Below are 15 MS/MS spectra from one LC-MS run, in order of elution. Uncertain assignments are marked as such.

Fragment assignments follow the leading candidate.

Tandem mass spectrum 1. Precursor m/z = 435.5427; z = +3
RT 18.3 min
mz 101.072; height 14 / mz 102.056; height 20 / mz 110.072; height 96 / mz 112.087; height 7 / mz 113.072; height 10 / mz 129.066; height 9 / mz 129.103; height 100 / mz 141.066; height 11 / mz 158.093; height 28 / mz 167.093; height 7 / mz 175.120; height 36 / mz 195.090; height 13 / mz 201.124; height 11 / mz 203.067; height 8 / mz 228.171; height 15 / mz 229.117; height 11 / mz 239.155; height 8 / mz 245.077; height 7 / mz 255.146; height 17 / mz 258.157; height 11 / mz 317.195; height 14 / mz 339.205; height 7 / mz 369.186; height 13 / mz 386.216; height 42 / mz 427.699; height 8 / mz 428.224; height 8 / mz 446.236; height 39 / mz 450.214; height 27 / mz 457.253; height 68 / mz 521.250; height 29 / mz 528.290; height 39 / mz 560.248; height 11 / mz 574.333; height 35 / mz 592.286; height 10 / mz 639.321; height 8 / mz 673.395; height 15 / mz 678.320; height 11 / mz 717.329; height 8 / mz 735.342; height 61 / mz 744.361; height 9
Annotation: 175.120 -> y(1); 317.195 -> y(3); 446.236 -> y(4); 574.333 -> y(5); 428.224 -> y(4)-H2O; 158.093 -> a(2); 102.056 -> immonium E; 112.087 -> immonium R-NH3
Interpretation: NASDDEVKEAAR
Confidence in the match: highly likely
Elemental formula: C51H85N17O23
Residues the ladder does not order: N1-V7

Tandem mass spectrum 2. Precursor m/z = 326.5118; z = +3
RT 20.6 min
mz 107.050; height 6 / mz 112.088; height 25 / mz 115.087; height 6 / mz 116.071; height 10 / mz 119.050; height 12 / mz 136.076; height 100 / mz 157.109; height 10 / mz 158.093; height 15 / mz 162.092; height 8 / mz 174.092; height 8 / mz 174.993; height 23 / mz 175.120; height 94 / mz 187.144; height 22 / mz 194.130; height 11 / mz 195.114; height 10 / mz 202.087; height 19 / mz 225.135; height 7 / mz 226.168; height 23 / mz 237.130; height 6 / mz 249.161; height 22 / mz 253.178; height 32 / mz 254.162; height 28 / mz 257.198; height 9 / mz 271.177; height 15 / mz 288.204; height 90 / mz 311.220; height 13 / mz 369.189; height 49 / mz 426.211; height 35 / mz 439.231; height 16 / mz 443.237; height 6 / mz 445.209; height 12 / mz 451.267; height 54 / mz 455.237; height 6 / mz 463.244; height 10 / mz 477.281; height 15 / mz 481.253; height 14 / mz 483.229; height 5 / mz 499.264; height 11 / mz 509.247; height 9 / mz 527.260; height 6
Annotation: 175.120 -> y(1); 288.204 -> y(2); 451.267 -> y(3); 254.162 -> b(2); 369.189 -> b(3); 426.211 -> b(4); 527.260 -> b(5); 157.109 -> y(1)-H2O; 158.093 -> y(1)-NH3; 271.177 -> y(2)-NH3; 509.247 -> b(5)-H2O; 226.168 -> a(2); 499.264 -> a(5); 112.088 -> immonium R-NH3; 136.076 -> immonium Y
Interpretation: RPDGTYIR
Confidence in the match: almost certain
Elemental formula: C42H68N14O13
Residues the ladder does not order: R1-P2

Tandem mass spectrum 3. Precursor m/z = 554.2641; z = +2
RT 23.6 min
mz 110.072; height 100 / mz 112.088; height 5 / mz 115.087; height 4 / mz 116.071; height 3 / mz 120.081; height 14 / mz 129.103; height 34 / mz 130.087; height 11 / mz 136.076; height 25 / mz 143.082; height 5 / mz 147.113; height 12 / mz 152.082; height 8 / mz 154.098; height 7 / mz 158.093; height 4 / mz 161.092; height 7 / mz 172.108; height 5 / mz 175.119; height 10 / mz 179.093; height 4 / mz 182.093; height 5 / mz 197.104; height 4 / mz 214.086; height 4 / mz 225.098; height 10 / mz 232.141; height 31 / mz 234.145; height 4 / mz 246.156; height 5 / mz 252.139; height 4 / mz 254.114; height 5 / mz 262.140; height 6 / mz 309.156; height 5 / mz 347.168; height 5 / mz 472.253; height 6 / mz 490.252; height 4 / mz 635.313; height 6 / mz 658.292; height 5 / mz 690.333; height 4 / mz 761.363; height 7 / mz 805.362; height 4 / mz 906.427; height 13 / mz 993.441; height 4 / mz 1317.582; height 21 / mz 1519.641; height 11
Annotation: 147.113 -> y(1); 262.140 -> y(2); 490.252 -> y(4); 690.333 -> y(6); 761.363 -> y(7); 129.103 -> y(1)-H2O; 130.087 -> y(1)-NH3; 161.092 -> a(2)
Interpretation: TSSAAAELDDK
Confidence in the match: highly likely
Elemental formula: C44H74N12O21
Residues the ladder does not order: T1-A4, A6-E7, L8-D9

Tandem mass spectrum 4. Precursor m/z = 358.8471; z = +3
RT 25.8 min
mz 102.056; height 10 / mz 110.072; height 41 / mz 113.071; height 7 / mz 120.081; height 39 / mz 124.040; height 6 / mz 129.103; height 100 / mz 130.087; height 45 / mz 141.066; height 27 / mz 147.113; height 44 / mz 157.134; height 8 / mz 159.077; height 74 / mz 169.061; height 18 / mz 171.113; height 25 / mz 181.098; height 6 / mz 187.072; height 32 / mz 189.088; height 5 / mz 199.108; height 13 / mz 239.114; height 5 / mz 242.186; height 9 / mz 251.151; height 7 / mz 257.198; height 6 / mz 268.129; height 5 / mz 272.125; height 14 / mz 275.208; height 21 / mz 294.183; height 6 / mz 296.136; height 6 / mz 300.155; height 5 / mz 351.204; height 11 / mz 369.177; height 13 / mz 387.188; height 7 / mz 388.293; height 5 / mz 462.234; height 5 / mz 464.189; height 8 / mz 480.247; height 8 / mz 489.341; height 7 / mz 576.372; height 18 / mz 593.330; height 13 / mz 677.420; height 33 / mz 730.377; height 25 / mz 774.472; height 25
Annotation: 147.113 -> y(1); 294.183 -> y(2); 351.204 -> y(3); 480.247 -> y(4); 593.330 -> y(5); 187.072 -> b(2); 129.103 -> y(1)-H2O; 130.087 -> y(1)-NH3; 462.234 -> y(4)-H2O; 169.061 -> b(2)-H2O; 464.189 -> b(5)-H2O; 102.056 -> a(1); 159.077 -> a(2); 239.114 -> internal TH; 251.151 -> internal HL; 296.136 -> internal GTH; 110.072 -> immonium H; 120.081 -> immonium F
Interpretation: EGGTHLEGFK
Confidence in the match: almost certain
Elemental formula: C47H71N13O16
Residues the ladder does not order: E1-G2, G3-H5
Likely also present: DAIPTSTIKK, 3+, precursor 358.55. Ions: 275.208 -> y(2); 300.155 -> b(3); 388.293 -> y(3); 489.341 -> y(4); 576.372 -> y(5); 677.420 -> y(6); 774.472 -> y(7)

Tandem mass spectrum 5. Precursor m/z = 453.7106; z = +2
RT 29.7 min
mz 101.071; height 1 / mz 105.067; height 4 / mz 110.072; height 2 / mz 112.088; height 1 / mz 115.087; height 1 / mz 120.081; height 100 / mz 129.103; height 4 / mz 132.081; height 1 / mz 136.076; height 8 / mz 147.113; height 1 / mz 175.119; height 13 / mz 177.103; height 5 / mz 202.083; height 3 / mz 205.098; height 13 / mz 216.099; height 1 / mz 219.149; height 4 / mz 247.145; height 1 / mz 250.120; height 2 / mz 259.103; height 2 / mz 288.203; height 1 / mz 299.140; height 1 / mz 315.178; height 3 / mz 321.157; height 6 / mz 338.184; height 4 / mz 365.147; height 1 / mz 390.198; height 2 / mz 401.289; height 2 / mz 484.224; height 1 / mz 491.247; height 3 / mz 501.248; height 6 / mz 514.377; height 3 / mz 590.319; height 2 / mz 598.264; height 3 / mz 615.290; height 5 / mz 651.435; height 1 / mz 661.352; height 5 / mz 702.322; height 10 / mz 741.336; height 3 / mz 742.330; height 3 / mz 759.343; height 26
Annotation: 175.119 -> y(1); 338.184 -> y(2); 501.248 -> y(3); 615.290 -> y(4); 702.322 -> y(5); 759.343 -> y(6); 205.098 -> b(2); 321.157 -> y(2)-NH3; 484.224 -> y(3)-NH3; 598.264 -> y(4)-NH3; 741.336 -> y(6)-H2O; 177.103 -> a(2); 202.083 -> internal SN; 259.103 -> internal GSN; 365.147 -> internal SNY; 112.088 -> immonium R-NH3; 120.081 -> immonium F; 136.076 -> immonium Y
Interpretation: FGSNYYR
Confidence in the match: almost certain
Elemental formula: C42H55N11O12
Residues the ladder does not order: none

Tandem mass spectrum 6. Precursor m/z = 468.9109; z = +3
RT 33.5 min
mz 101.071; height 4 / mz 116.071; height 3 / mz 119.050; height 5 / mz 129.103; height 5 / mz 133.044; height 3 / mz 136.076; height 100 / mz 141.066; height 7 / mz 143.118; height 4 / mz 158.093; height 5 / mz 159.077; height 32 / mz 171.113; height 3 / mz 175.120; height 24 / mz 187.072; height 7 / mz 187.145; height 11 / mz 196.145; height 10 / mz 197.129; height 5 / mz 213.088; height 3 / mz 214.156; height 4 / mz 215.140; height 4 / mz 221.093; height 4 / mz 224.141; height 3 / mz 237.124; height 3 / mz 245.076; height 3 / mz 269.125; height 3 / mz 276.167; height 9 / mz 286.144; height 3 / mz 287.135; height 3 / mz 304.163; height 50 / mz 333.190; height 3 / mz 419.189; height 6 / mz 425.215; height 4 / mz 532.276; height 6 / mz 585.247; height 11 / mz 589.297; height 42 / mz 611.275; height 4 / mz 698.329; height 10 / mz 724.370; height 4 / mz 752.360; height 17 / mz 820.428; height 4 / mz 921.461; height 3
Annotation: 175.120 -> y(1); 276.167 -> y(2); 333.190 -> y(3); 820.428 -> y(7); 589.297 -> y(10)(2+); 158.093 -> y(1)-NH3; 101.071 -> a(2)
Interpretation: GAVEEVPFKDGTR
Confidence in the match: highly likely
Elemental formula: C61H97N17O21
Residues the ladder does not order: G1-V3, E4-V6, P7-D10

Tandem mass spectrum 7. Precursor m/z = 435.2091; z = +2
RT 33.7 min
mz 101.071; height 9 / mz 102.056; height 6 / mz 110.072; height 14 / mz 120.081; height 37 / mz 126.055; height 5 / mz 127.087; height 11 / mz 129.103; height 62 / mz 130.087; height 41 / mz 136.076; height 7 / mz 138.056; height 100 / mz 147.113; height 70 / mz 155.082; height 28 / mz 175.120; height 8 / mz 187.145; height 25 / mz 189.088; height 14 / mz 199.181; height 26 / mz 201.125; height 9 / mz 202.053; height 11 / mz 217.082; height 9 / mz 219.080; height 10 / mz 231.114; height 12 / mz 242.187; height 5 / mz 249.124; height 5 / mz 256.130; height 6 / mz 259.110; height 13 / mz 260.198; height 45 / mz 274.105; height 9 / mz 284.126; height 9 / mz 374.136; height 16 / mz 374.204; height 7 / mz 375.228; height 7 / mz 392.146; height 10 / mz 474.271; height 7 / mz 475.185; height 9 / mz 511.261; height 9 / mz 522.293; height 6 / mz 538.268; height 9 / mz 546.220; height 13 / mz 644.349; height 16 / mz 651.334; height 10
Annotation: 147.113 -> y(1); 260.198 -> y(2); 375.228 -> y(3); 522.293 -> y(4); 651.334 -> y(5); 219.080 -> b(2); 129.103 -> y(1)-H2O; 130.087 -> y(1)-NH3; 242.187 -> y(2)-H2O; 155.082 -> b(2)-CH4SO; 284.126 -> b(3)-CH4SO; 546.220 -> b(5)-CH4SO; 374.136 -> internal EFD-H2O; 392.146 -> internal EFD; 102.056 -> immonium E; 120.081 -> immonium F
Interpretation: AM(ox)EFDIK
Confidence in the match: almost certain
Elemental formula: C38H60N8O13S
Residues the ladder does not order: A1-M2

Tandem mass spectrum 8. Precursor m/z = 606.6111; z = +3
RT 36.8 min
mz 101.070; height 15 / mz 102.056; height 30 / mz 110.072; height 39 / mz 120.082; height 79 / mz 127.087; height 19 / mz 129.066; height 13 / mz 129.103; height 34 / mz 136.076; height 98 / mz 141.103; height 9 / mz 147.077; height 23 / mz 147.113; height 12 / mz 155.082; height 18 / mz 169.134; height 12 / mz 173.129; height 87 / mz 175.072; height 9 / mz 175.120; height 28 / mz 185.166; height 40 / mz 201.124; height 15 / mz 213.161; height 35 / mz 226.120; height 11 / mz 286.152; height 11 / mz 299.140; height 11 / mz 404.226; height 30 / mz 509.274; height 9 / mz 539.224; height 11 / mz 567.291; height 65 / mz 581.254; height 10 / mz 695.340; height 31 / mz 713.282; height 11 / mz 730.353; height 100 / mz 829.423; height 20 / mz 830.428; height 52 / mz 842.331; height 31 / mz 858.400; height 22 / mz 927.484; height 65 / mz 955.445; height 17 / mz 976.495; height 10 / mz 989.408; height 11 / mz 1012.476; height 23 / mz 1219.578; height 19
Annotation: 175.120 -> y(1); 404.226 -> y(3); 567.291 -> y(4); 730.353 -> y(5); 829.423 -> y(6); 976.495 -> y(7); 1219.578 -> y(9); 175.072 -> b(2); 713.282 -> b(7); 842.331 -> b(8); 989.408 -> b(9); 286.152 -> y(2)-NH3; 147.077 -> a(2); 102.056 -> immonium E; 110.072 -> immonium H; 120.082 -> immonium F; 136.076 -> immonium Y
Interpretation: SSETGHNEFVYYTQR
Confidence in the match: almost certain
Elemental formula: C79H112N22O28
Residues the ladder does not order: E3-H6, T13-Q14

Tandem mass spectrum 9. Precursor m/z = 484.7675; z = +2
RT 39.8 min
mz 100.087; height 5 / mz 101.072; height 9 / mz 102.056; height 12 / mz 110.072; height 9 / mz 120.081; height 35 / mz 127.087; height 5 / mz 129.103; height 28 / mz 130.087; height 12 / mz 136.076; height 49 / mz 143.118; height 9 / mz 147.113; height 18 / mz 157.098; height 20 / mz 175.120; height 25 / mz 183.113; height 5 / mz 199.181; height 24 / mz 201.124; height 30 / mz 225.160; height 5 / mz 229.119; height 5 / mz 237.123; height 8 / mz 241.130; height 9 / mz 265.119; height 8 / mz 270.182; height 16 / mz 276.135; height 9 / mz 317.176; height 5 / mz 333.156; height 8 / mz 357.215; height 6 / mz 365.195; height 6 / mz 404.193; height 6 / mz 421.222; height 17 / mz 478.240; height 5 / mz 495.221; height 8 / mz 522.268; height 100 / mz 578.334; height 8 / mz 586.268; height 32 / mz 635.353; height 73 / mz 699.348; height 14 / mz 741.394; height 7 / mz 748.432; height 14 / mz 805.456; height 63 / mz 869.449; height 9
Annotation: 175.120 -> y(1); 586.268 -> y(4); 699.348 -> y(5); 869.449 -> y(7); 157.098 -> b(2); 270.182 -> b(3); 421.222 -> y(3)-CH4SO; 522.268 -> y(4)-CH4SO; 635.353 -> y(5)-CH4SO; 805.456 -> y(7)-CH4SO; 129.103 -> a(2); 136.076 -> immonium Y
Interpretation: VGLITYM(ox)R
Confidence in the match: almost certain
Elemental formula: C43H73N11O12S
Residues the ladder does not order: T5-M7

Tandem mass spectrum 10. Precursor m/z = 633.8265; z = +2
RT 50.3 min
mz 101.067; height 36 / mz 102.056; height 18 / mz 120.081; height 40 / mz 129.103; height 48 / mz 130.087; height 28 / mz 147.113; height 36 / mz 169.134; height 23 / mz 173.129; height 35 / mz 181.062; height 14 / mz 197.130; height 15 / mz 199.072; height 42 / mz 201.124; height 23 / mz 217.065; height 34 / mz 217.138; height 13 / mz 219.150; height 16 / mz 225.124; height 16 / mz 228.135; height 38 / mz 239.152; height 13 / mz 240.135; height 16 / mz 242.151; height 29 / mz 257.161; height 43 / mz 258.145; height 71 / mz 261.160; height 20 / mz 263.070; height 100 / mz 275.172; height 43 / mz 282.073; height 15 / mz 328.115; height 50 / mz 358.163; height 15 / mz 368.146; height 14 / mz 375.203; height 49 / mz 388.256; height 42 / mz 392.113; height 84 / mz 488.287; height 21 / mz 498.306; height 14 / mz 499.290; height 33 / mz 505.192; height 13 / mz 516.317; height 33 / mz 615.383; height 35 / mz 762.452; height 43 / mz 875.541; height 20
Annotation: 147.113 -> y(1); 275.172 -> y(2); 388.256 -> y(3); 516.317 -> y(4); 615.383 -> y(5); 762.452 -> y(6); 875.541 -> y(7); 263.070 -> b(2); 392.113 -> b(3); 505.192 -> b(4); 129.103 -> y(1)-H2O; 130.087 -> y(1)-NH3; 257.161 -> y(2)-H2O; 258.145 -> y(2)-NH3; 498.306 -> y(4)-H2O; 499.290 -> y(4)-NH3; 199.072 -> b(2)-CH4SO; 328.115 -> b(3)-CH4SO; 228.135 -> internal VQ; 242.151 -> internal QI; 261.160 -> internal LF; 358.163 -> internal DEL; 375.203 -> internal FVQ; 488.287 -> internal LFVQ; 102.056 -> immonium E; 120.081 -> immonium F
Interpretation: M(ox)DELFVQIQK
Confidence in the match: almost certain
Elemental formula: C56H91N13O18S
Residues the ladder does not order: M1-D2

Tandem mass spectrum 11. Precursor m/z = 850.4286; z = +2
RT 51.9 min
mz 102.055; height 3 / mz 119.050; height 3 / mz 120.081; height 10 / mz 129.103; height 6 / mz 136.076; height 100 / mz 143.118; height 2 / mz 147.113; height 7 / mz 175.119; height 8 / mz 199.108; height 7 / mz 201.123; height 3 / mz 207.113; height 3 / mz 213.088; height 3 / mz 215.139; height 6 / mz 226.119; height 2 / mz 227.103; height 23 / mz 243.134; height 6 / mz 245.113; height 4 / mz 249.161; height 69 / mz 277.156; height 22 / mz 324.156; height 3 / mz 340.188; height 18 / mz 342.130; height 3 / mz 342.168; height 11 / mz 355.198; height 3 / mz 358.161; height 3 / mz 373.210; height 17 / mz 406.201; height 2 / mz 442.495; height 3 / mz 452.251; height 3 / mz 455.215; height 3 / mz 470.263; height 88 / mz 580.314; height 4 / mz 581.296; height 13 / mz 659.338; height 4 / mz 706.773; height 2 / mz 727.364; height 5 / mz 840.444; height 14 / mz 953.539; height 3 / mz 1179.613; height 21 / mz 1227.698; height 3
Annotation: 147.113 -> y(1); 373.210 -> y(3); 470.263 -> y(4); 727.364 -> y(6); 840.444 -> y(7); 953.539 -> y(8); 277.156 -> b(2); 406.201 -> b(3); 129.103 -> y(1)-H2O; 355.198 -> y(3)-H2O; 452.251 -> y(4)-H2O; 580.314 -> y(5)-H2O; 581.296 -> y(5)-NH3; 249.161 -> a(2); 199.108 -> internal PE-CO; 213.088 -> internal DP; 215.139 -> internal LE-CO; 226.119 -> internal QP; 227.103 -> internal PE; 243.134 -> internal LE; 324.156 -> internal PPE; 340.188 -> internal PEL; 342.130 -> internal EDP; 358.161 -> internal LED; 455.215 -> internal LEDP; 102.055 -> immonium E; 136.076 -> immonium Y
Interpretation: YLEDPELLEQPPEK
Confidence in the match: almost certain
Elemental formula: C77H118N16O27
Residues the ladder does not order: Y1-L2, D4-E6, E9-Q10, P12-E13

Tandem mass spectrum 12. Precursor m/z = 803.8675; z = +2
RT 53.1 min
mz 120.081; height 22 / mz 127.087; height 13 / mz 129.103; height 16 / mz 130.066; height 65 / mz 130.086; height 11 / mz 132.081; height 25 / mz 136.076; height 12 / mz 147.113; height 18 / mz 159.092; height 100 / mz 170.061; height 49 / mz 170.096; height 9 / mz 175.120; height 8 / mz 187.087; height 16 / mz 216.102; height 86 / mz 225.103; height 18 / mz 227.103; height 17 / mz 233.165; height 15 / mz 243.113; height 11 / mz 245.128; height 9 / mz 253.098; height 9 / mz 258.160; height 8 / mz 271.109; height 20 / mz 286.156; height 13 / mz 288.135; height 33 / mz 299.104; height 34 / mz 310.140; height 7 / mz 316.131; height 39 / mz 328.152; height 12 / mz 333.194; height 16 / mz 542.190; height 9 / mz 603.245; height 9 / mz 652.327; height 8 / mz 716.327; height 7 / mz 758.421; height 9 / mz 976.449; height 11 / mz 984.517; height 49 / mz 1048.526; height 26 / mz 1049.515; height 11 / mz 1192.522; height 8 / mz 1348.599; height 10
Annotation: 147.113 -> y(1); 333.194 -> y(2); 1048.526 -> y(8); 316.131 -> b(2); 129.103 -> y(1)-H2O; 130.086 -> y(1)-NH3; 758.421 -> y(6)-CH4SO; 984.517 -> y(8)-CH4SO; 288.135 -> a(2); 310.140 -> internal PET-H2O; 328.152 -> internal PET; 603.245 -> internal PETM(ox)Q; 716.327 -> internal PETM(ox)QL; 159.092 -> immonium W
Interpretation: WEAGDPETM(ox)QLWK
Confidence in the match: highly likely
Elemental formula: C72H103N17O23S
Residues the ladder does not order: W1-E2, A3-D5, P6-L11

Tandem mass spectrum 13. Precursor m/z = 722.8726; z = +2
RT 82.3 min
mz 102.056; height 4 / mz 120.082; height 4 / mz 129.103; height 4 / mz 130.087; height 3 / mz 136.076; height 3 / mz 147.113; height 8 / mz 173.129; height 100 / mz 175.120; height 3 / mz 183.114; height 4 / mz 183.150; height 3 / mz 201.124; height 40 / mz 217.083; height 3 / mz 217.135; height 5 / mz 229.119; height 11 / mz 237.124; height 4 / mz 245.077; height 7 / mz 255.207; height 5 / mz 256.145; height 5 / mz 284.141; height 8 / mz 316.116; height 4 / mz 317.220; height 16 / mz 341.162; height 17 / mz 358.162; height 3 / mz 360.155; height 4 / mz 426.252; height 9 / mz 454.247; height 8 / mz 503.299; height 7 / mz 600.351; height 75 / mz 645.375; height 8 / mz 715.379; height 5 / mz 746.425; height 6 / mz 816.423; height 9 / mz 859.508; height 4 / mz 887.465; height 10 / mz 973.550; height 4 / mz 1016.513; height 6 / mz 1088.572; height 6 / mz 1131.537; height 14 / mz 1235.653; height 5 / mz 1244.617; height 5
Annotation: 147.113 -> y(1); 317.220 -> y(3); 503.299 -> y(4); 600.351 -> y(5); 715.379 -> y(6); 816.423 -> y(7); 887.465 -> y(8); 1016.513 -> y(9); 1131.537 -> y(10); 1244.617 -> y(11); 201.124 -> b(2); 129.103 -> y(1)-H2O; 130.087 -> y(1)-NH3; 183.114 -> b(2)-H2O; 173.129 -> a(2); 217.083 -> internal TD; 229.119 -> internal LD; 245.077 -> internal DE; 256.145 -> internal PW-CO; 284.141 -> internal PW; 316.116 -> internal DEA; 341.162 -> internal PWG; 358.162 -> internal LDE; 454.247 -> internal PWGI; 102.056 -> immonium E
Interpretation: SILDEATDPWGIK
Confidence in the match: almost certain
Elemental formula: C65H101N15O22
Residues the ladder does not order: S1-I2, G11-I12

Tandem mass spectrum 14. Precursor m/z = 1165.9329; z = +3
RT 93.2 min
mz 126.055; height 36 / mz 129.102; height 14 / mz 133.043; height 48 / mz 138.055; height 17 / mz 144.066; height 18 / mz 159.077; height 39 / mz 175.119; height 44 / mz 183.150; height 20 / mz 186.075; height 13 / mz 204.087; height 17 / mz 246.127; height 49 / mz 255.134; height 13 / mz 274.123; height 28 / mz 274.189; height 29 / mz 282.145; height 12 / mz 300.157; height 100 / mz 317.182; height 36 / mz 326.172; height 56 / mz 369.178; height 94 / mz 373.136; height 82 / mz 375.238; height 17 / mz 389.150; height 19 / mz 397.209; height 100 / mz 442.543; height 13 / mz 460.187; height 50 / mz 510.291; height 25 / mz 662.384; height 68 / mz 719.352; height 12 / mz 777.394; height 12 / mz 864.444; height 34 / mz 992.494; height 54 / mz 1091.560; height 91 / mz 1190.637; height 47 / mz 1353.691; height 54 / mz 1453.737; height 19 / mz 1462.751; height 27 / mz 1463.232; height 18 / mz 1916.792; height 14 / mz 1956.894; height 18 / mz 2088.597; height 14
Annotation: 175.119 -> y(1); 274.189 -> y(2); 375.238 -> y(3); 662.384 -> y(6); 864.444 -> y(8); 992.494 -> y(9); 1091.560 -> y(10); 1190.637 -> y(11); 1353.691 -> y(12); 300.157 -> b(3); 460.187 -> b(4); 1453.737 -> y(26)-NH3(2+); 282.145 -> b(3)-H2O; 159.077 -> a(2); 246.127 -> internal LC(cam)-CO; 274.123 -> internal LC(cam); 326.172 -> internal PID; 397.209 -> internal PIDA; 510.291 -> internal PIDAI; 133.043 -> immonium C(cam)
Interpretation: DALC(cam)LPIDAIQTLDDKNFVYVVQSDSTVTVR
Confidence in the match: highly likely
Elemental formula: C153H247N39O52S
Residues the ladder does not order: D1-L3, L5-V19, S24-D25, S26-V28

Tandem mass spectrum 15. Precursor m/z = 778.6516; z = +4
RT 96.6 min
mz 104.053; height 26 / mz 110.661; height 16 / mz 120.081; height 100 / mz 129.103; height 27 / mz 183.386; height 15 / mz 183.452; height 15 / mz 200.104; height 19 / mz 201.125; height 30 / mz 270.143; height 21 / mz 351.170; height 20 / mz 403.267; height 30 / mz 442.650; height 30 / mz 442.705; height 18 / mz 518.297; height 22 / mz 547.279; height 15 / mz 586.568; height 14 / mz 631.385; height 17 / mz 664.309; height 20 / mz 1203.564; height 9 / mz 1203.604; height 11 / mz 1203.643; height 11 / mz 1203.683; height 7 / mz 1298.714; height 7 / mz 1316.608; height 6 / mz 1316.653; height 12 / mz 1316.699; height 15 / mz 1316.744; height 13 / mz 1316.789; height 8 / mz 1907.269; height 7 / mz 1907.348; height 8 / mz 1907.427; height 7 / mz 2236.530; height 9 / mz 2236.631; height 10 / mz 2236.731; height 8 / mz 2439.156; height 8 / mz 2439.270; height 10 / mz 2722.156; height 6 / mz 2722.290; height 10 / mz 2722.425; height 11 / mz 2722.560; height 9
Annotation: 403.267 -> y(4); 518.297 -> y(5); 631.385 -> y(6); 1203.604 -> y(11); 1316.699 -> y(12); 664.309 -> b(6); 129.103 -> y(1)-H2O; 1298.714 -> y(12)-H2O; 200.104 -> internal AAG; 104.053 -> immonium M; 120.081 -> immonium F
Interpretation: VC(cam)GISFISNLAAGMSSSLLSEQEVLDAGKK
Confidence in the match: about even

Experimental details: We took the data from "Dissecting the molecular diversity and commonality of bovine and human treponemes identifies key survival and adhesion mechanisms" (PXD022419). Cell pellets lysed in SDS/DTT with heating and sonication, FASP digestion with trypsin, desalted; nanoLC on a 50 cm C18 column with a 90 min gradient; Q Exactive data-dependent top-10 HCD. Sample details: organism: Treponema sp. T19; material: cell pellet. Proteolysis was carried out with trypsin. MS used: Q Exactive.